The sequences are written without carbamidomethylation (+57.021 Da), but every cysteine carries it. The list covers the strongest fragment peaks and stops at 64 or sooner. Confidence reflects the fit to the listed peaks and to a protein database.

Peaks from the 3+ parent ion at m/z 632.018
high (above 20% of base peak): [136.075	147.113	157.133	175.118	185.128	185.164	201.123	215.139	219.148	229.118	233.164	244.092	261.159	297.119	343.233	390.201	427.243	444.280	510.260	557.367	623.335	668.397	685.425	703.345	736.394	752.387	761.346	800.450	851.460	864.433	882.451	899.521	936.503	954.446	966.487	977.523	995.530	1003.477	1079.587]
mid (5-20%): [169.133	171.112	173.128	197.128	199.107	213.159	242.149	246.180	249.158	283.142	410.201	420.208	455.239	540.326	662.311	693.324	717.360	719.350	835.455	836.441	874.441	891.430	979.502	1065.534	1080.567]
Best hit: EGQILHGFIVDQITPVK
Est. probability: 0.99
Competing matches: n/a
Formula: C87H140N22O25 | Matched intensity: 35% | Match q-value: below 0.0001 | Order not fixed by the main ion series: E1-F8
Marked peaks: y1 (147.113) | y2 (246.180) | b3-H2O (297.119) | y3 (343.233) | b4-H2O (410.201) | y4 (444.280) | int. LHGF (455.239) | y5 (557.367) | y6-NH3 (668.397) | y6 (685.425) | b7-H2O (717.360) | y7 (800.450) | b8-H2O (864.433) | b8 (882.451) | y8 (899.521) | b9-H2O (977.523) | b9 (995.530)

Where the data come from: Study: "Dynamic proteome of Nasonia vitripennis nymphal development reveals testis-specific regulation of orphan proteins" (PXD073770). The biological source of the sample is Nasonia vitripennis. The protease here was trypsin. Acquisition was done on Q Exactive HF.